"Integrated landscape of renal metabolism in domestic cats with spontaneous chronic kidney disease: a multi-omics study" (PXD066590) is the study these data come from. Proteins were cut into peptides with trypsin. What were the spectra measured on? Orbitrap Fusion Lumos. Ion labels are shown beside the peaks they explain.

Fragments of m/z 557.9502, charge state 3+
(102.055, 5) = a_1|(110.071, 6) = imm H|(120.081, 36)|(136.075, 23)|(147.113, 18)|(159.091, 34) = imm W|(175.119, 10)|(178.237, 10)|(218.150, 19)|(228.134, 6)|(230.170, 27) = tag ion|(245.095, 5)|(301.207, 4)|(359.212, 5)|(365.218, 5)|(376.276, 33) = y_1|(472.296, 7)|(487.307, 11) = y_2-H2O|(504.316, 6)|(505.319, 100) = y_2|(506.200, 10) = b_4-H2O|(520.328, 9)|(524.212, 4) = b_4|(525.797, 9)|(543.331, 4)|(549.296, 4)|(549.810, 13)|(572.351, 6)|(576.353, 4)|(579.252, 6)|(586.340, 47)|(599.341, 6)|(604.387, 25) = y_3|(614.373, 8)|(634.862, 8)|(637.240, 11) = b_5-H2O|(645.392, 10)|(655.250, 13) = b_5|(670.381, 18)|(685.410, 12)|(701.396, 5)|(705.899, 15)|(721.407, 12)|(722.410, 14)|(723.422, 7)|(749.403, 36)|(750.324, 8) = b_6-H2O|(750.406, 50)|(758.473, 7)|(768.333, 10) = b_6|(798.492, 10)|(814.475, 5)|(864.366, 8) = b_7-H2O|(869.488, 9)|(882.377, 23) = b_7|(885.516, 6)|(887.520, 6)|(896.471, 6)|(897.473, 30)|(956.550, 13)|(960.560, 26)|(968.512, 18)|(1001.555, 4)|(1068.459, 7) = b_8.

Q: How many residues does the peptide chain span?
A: The peptide is 11 residues long.

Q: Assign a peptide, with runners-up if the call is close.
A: EQEHMINWVEK[TMT6plex] (99%)

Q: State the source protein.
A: ATP synthase subunit b (ATP5PB, A0ABI7Z181), residues 241 to 251.

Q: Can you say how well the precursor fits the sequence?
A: The mass error is -0.1 ppm, as the calculated m/z is 557.9503.

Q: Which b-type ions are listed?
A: b4, b5, b6, b7 and b8.